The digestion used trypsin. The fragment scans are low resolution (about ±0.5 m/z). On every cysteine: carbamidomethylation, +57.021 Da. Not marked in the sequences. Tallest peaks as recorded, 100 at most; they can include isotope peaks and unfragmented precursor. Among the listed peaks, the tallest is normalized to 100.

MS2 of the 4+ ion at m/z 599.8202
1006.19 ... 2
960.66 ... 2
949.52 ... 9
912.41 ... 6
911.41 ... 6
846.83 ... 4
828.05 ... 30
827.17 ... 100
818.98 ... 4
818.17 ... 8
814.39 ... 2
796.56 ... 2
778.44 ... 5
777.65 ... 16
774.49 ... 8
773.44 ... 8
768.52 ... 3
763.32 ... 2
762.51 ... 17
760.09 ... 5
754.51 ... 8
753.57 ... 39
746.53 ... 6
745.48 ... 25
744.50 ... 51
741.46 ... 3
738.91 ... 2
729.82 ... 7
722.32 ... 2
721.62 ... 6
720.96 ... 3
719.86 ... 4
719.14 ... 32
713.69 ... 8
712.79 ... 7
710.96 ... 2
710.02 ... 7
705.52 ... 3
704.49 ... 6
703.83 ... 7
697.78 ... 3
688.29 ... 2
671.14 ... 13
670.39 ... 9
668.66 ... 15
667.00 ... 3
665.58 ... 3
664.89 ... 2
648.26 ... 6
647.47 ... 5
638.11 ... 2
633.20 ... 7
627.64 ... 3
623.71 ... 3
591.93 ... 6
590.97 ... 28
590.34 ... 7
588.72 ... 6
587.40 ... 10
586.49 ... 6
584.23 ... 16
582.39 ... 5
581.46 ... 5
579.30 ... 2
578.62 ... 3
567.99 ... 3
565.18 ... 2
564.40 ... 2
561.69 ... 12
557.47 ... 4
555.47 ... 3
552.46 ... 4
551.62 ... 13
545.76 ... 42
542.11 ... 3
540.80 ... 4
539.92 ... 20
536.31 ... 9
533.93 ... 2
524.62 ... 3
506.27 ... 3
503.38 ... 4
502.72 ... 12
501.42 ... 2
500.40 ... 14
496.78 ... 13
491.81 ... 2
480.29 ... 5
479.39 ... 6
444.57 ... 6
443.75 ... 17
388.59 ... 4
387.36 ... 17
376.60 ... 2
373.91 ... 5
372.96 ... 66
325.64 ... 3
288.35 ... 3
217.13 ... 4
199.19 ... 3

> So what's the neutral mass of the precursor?
2395.252 Da, found by subtracting 1.00728 from the m/z and multiplying the difference by 4.

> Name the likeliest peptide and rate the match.
ATVHGERPGETSITSEPFLVLR
Confidence: near certain, 99%
Other candidates: nothing close

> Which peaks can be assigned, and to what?
  288.35 y2 +LR
  387.36 y3 +V
  500.40 y4 +L
  647.47 y5 +F
  744.50 y6 +P
  372.96 y6(2+)
  960.66 y8 +SE
  668.66 b13(2+)
  719.14 b14(2+) +T
  762.51 b15(2+) +S
  827.17 b16(2+) +E
  584.23 b17(3+) +P
  753.57 b15-H2O(2+)
  818.17 b16-H2O(2+)
  501.42 y4 M+1
  745.48 y6 M+1

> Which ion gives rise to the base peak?
The peak at m/z 827.17 is the ion b16(2+), which here means the first 16 residues (ATVHGERPGETSITSE), charge 2+.

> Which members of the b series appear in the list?
b13, b14, b15, b16 and b17.

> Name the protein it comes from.
Arrestin C-terminal-like domain-containing protein (A0A8W8KX91), residues 119 to 140.

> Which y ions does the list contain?
y2, y3, y4, y5, y6 and y8.